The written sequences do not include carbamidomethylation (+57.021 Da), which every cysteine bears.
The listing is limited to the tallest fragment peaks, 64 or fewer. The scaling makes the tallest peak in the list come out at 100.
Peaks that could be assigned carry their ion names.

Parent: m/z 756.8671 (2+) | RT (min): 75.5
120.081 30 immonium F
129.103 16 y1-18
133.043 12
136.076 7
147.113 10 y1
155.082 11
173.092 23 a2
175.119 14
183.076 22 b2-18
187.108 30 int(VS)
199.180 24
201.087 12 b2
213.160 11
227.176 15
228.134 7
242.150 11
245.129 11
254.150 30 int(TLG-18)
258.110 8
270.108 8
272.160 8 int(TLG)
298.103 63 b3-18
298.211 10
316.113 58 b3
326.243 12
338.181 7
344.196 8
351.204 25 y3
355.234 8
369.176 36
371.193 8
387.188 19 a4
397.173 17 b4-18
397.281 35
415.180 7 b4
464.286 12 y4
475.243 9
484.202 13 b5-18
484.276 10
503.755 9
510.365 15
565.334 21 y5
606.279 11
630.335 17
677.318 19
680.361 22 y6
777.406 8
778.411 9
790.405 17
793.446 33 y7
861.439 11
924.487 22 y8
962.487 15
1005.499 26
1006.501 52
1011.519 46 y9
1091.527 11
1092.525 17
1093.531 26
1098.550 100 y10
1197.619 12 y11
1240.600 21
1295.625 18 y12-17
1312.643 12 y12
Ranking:
#1 EADVSSMLDTLGFK	high, 99%
Modified residues: none | Chemical formula: C65H105N15O24S | Monoisotopic mass: 1511.7178 Da | Intensity explained: 55% | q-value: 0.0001 | Source protein: Glycine cleavage system P protein (PSYICH_LOCUS14010, A0A9P0GHQ2) | Residues: 45-58 | Species: Psylliodes chrysocephalus | Precursor neutral mass: 1511.720 Da | Residues the ladder does not order: E1-A2, G12-F13
Likely co-fragmented peptide: ILQEIENSNKPFVAAIQGSCLGLGFETALAMHYR, 5+, precursor 756.39. Ions: y1 175.119, b2 227.176, y2 338.181, b3 355.234, y3 475.243, b4 484.276, y4 606.279, y5 677.318, y6 790.405, y7 861.439, y8 962.487, y9 1091.527

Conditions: Taxon: Psylliodes chrysocephalus. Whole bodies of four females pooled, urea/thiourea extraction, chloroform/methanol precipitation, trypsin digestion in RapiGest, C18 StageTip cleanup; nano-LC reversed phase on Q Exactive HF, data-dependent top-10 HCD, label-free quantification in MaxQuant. Conditions of this sample: material: whole body, adult females (pool of 4). Peptides were produced with trypsin as the protease. Fragmentation method: HCD.